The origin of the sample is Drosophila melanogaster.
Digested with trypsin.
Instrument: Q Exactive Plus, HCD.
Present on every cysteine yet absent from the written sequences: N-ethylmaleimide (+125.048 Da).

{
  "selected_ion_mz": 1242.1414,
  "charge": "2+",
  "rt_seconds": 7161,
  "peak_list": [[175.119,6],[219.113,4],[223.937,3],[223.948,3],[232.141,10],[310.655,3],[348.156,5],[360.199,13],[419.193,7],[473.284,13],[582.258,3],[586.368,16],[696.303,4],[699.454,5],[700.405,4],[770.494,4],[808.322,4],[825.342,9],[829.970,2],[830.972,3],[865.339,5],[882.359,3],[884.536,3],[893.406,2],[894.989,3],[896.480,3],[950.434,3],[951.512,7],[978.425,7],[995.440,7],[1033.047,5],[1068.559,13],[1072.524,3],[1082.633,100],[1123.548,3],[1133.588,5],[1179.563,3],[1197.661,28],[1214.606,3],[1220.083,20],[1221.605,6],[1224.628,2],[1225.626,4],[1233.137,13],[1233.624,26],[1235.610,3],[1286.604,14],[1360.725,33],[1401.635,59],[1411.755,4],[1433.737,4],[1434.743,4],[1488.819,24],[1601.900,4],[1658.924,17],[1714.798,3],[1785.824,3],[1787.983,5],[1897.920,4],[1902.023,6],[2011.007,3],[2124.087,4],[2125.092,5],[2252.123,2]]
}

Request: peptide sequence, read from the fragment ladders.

In neutral form, the 2+ precursor at m/z 1242.1414 has a mass of 2482.268 Da.

y-ion ladder, read starting at the C-terminus, from H2O plus a proton (19.018):
y1 175.119: +156.101 = R
y2 232.141: +57.022 = G
y3 360.199: +128.058 = Q
y4 473.284: +113.085 = L/I
y5 586.368: +113.084 = L/I
y6 699.454: +113.086 = L/I
y7 770.494: +71.040 = A
y8 884.536: +114.042 = N
y10 1082.633: +198.097 = tentatively P + T, order unknown
y11 1197.661: +115.028 = D
y12 1360.725: +163.064 = Y
y13 1488.819: +128.094 = K
y14 1601.900: +113.081 = L/I
y15 1658.924: +57.024 = G
y16 1787.983: +129.059 = E
y17 1902.023: +114.040 = N
Whole peptide (MH+) minus the last y ion: 581.25 = an unread stretch

The b series goes from the N-terminus, and its starting value is a proton (1.007):
b2 219.113: +218.106 = tentatively A + F, order unknown
b3 348.156: +129.043 = E
b4 419.193: +71.037 = A
b5 582.258: +163.065 = Y
b6 696.303: +114.045 = N
b7 825.342: +129.039 = E
b8 882.359: +57.017 = G
b9 995.440: +113.081 = L/I
b10 1123.548: +128.108 = K
b11 1286.604: +163.056 = Y
b12 1401.635: +115.031 = D
b 2124.087: +722.452 = an unread stretch
Remaining mass between the last b ion and MH+ - H2O: 341.18 = an unread stretch

Result: [218.106]EAYNEGLKYD[198.097]NALLLQGR, incomplete where a mass is shown. L = Leu or Ile.

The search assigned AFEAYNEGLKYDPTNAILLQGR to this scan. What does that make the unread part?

The gap of 218.106 is AF, calculated 218.106.
The gap of 198.097 is PT, calculated 198.100.
Whole peptide: calculated 2482.249 Da, measured 2482.268.

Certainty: 0.99
Ions assigned:
y1 +R 175.119
y2 +G 232.141
y3 +Q 360.199
y4 +L 473.284
y5 +L 586.368
y6 +I 699.454
y7 +A 770.494
y8 +N 884.536
y10 +PT 1082.633
y11 +D 1197.661
y12 +Y 1360.725
y13 +K 1488.819
y14 +L 1601.900
y15 +G 1658.924
y15^2 829.970
y16 +E 1787.983
y17 +N 1902.023
y17^2 951.512
y18^2 +Y 1033.047
y19^2 +A 1068.559
b2 +AF 219.113
b3 +E 348.156
b4 +A 419.193
b5 +Y 582.258
b6 +N 696.303
b7 +E 825.342
b8 +G 882.359
b9 +L 995.440
b10 +K 1123.548
b11 +Y 1286.604
b12 +D 1401.635
b17 1897.920
b18 +L 2011.007
b19 +L 2124.087
b20 +Q 2252.123
b7-17 808.322
b8-17 865.339
b9-17 978.425
prec-18^2 1233.137
prec-17^2 1233.624
b19 isotope 2125.092